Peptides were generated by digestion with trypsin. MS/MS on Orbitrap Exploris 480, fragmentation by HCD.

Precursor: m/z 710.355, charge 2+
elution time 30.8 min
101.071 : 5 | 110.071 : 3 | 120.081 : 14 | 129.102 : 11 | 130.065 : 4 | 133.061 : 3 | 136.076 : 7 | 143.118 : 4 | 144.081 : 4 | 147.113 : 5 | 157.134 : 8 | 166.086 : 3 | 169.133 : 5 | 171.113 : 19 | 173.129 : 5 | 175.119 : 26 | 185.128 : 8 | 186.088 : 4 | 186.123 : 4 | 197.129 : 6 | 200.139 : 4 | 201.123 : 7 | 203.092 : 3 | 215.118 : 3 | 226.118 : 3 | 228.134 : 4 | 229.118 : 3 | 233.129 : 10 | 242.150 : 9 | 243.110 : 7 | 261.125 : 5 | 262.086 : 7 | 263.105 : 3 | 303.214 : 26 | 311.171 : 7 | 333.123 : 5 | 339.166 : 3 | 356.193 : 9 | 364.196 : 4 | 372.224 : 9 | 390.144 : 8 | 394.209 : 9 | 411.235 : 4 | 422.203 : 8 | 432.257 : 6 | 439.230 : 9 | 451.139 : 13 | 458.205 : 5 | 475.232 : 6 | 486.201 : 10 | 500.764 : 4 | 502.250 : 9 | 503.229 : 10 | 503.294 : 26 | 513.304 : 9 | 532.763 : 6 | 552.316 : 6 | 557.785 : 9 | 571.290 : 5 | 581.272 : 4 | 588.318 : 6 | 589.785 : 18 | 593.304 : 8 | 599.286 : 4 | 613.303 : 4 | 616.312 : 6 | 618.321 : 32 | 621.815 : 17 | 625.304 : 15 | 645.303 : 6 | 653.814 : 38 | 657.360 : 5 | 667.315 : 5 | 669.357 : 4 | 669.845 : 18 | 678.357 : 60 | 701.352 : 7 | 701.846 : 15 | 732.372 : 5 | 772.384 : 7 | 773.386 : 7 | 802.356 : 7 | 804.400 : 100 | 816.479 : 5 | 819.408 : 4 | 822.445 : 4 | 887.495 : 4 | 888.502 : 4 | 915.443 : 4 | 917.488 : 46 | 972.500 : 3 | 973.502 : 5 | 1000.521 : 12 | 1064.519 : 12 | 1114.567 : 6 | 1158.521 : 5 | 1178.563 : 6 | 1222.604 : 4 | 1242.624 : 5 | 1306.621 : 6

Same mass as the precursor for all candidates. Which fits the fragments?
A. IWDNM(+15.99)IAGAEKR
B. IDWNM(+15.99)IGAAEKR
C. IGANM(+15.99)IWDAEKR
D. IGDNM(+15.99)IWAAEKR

C, IGANM(+15.99)IWDAEKR. The b and y ion matches total 6 for A, 7 for B, 19 for C and 8 for D.

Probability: 99%
Annotation:
mz,ion
143.118,a2
171.113,b2
175.119,y1
186.088,int. AN
242.150,b3
243.110,int. GAN
261.125,int. M(+15.99)I
262.086,int. NM(+15.99)
303.214,y2
333.123,int. ANM(+15.99)
339.166,b4-NH3
356.193,b4
390.144,int. GANM(+15.99)
432.257,y3
439.230,b5-CH4SO
475.232,a5
486.201,b5-NH3
500.764,y8-CH4SO^2
503.229,b5
503.294,y4
532.763,y8^2
552.316,b6-CH4SO
557.785,y9-CH4SO^2
581.272,y9-NH3^2
588.318,a6
589.785,y9^2
593.304,y10-CH4SO^2
599.286,b6-NH3
616.312,b6
618.321,y5
621.815,y11-CH4SO^2
625.304,y10^2
645.303,y11-NH3^2
653.814,y11^2
678.357,precursor-CH4SO^2
701.352,precursor-H2O^2
701.846,precursor-NH3^2
804.400,y6
917.488,y7
1000.521,y8-CH4SO
1064.519,y8
1114.567,y9-CH4SO
1178.563,y9
1242.624,y11-CH4SO
1306.621,y11